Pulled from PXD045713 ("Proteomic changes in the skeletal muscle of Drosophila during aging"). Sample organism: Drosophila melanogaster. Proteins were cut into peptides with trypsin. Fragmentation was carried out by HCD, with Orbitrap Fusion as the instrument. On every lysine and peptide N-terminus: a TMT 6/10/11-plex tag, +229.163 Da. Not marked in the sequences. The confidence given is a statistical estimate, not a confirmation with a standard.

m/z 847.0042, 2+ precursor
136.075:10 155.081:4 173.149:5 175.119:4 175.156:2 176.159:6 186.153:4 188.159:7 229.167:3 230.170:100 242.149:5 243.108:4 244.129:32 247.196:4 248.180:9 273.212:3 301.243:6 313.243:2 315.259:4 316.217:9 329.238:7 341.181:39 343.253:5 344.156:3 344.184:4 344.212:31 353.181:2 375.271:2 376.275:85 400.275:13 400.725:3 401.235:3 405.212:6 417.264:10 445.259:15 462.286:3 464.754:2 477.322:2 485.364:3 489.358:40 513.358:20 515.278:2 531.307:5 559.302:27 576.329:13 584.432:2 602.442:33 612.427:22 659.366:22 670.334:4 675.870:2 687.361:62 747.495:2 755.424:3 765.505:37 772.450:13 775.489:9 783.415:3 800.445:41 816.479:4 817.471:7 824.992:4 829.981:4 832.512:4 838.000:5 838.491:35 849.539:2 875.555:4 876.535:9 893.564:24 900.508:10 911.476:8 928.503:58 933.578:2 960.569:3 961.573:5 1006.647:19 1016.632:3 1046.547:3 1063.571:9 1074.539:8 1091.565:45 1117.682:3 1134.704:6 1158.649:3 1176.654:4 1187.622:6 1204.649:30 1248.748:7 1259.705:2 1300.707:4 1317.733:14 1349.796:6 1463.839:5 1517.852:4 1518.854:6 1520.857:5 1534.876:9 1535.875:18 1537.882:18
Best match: NTNQLQYLIK
Conf.: high, 99%
Elemental formula: C71[13C]8H131N17[15N]2O21
Matched intensity: 70%
Cleavages seen: 9 of 9
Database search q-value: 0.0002
Protein: Homeotic protein female sterile (fs(1)h, P13709)
Observed mass: 1691.994 Da
Annotation:
m/z 230.17: intact tag
m/z 376.28: y1
m/z 687.36: b4
m/z 928.50: b6
m/z 1091.57: b7
m/z 800.45: b5
m/z 489.36: y2
m/z 765.51: y4
m/z 838.49: p-NH3++
m/z 602.44: y3
m/z 344.21: b1
m/z 1204.65: b8
m/z 559.30: b3
m/z 893.56: y5
m/z 659.37: a4
m/z 1006.65: y6
m/z 445.26: b2
m/z 1317.73: b9
m/z 772.45: a5
m/z 900.51: a6
m/z 417.26: a2
m/z 136.08: imm. Y
m/z 316.22: a1
m/z 1063.57: a7
m/z 876.54: y5-NH3
m/z 911.48: b6-NH3
m/z 1074.54: b7-NH3
m/z 1248.75: y8
m/z 1187.62: b8-NH3
m/z 1134.70: y7
m/z 1349.80: y9
m/z 405.21: LQY internal
m/z 838.00: p-H2O++
m/z 242.15: QL internal
m/z 531.31: a3
m/z 1176.65: a8
m/z 243.11: NQ internal
m/z 670.33: b4-NH3
m/z 1300.71: b9-NH3
m/z 783.42: b5-NH3
m/z 1117.68: y7-NH3
m/z 344.16: TNQ internal
m/z 584.43: y3-H2O
m/z 747.50: y4-H2O